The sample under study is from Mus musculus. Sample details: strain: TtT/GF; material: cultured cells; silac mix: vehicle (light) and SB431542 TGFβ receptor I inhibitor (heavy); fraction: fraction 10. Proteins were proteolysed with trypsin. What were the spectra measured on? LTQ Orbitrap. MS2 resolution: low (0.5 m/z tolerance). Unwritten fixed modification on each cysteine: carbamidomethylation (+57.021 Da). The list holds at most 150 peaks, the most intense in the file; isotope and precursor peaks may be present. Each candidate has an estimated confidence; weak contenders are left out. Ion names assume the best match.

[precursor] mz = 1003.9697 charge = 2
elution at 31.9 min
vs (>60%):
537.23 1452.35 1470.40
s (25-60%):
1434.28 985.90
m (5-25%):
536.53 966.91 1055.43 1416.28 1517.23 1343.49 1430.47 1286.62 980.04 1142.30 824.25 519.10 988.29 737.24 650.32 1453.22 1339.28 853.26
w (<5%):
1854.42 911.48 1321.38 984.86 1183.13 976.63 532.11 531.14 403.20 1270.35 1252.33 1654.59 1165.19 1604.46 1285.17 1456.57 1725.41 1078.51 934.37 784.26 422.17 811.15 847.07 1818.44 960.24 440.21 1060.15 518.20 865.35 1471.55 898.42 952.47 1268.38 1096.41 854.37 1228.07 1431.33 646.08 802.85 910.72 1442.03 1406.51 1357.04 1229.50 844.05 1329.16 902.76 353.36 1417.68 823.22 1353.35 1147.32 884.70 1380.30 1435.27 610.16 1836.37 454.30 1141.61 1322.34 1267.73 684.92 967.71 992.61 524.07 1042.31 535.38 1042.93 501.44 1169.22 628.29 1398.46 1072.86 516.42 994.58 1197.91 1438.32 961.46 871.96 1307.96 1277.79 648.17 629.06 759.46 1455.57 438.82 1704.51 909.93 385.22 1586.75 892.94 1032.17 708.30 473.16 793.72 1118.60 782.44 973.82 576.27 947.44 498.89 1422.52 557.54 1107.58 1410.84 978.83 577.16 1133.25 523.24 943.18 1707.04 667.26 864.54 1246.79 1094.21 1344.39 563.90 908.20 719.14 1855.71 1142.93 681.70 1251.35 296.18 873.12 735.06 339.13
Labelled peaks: 537.23 y5, 1452.35 b17-H2O, 1470.40 b17, 1055.43 y11, 1517.23 y17, 1343.49 y15, 1430.47 y16, 1286.62 y14, 1142.30 y12, 824.25 y8, 737.24 y7, 650.32 y6, 1453.22 b17-H2O isotope, 1339.28 b16-H2O, 853.26 y19++, 911.48 y9, 1183.13 b14, 403.20 b4, 1270.35 b15, 1252.33 b15-H2O, 1654.59 b19, 1165.19 b14-H2O, 1604.46 y18, 1725.41 b20, 934.37 b11-H2O, 422.17 y4-H2O, 847.07 b10-H2O, 440.21 y4, 865.35 b10, 1471.55 b17 isotope, 1268.38 y14-H2O, 1096.41 b13, 1431.33 y16 isotope, 646.08 b7-H2O, 802.85 y18++, 1344.39 y15 isotope
First choice: MAVTSSSGGSSGSSSSIPSAEK(+6.02)
Conf.: confident
Modified residues: a heavy SILAC label on K22; Elemental formula: C72[13C]6H133N23O36S; Cleavages seen: 16 of 21; Observed mass: 2005.925 Da